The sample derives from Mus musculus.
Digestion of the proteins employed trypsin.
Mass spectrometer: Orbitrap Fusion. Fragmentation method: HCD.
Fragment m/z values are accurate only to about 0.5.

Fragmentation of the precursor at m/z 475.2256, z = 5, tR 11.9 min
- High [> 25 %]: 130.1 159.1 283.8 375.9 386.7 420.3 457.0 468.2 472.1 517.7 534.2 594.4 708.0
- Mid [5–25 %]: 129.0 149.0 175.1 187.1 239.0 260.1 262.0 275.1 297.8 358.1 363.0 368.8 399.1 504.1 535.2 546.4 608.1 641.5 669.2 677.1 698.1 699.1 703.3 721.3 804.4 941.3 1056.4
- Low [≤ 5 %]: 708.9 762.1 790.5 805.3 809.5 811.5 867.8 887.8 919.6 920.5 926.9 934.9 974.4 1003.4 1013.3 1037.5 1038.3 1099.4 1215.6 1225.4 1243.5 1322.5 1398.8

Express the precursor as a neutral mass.
(m/z − 1.00728) × 5 = 2371.092 Da.

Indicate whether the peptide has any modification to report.
Nope.

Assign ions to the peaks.
175.1	y_1+
262.0	y_2+
363.0	y_3+
420.3	y_4+
534.2	y_5+
457.0	b_4+
297.8	b_5++
809.5	b_7+
517.7	b_9++
708.0	b_12++
1056.4	b_18++
703.3	y_6-NH3+
804.4	y_7-NH3+
941.3	y_8-NH3+
159.1	imm. W
805.3	y_7-NH3+ isotope

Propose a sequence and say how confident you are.
GNREHSKQPNEHHTWNGTSR 0.99

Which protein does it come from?
Membrane-associated guanylate kinase, WW and PDZ domain-containing protein 1 (Magi1, Q6RHR9), residues 1278 to 1297.

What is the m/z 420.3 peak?
m/z: 420.3 | Ion: y_4+ | Description: the last 4 residues (GTSR), charge 1+

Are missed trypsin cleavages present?
The peptide has 2, after R3 and K7.